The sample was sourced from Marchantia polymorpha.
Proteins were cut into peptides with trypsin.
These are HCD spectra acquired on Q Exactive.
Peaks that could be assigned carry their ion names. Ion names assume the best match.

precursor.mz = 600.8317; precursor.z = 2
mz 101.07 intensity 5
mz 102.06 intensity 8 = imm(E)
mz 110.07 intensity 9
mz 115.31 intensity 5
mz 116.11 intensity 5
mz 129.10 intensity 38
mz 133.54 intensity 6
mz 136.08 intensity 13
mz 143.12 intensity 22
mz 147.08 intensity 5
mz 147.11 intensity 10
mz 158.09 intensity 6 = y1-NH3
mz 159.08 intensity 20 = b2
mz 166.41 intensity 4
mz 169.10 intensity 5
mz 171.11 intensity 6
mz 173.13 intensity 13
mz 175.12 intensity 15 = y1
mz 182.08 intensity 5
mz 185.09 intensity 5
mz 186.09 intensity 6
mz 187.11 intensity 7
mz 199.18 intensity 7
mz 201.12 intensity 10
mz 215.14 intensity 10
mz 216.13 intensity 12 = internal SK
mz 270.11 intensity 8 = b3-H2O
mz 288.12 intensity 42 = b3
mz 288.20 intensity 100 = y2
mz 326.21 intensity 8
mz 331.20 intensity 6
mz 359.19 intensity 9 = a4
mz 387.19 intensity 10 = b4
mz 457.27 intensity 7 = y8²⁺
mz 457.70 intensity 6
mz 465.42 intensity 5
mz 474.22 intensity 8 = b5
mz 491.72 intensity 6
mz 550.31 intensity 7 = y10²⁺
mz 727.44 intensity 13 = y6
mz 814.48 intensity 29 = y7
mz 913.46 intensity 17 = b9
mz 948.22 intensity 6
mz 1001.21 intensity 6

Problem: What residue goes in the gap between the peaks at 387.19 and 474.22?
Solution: A difference of 87.03 is observed; it matches serine (S), residue mass 87.03.

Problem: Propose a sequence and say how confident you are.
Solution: TGEVSKPVDLR
Confidence in the match: very strong

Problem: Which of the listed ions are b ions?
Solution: b2, b3, b4, b5 and b9.

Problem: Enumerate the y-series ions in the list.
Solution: y1, y2, y6, y7, y8 and y10.

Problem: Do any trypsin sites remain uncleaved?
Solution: Count: 0.

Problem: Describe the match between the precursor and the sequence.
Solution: Referenced to the computed m/z of 600.8328, the error is -1.8 ppm.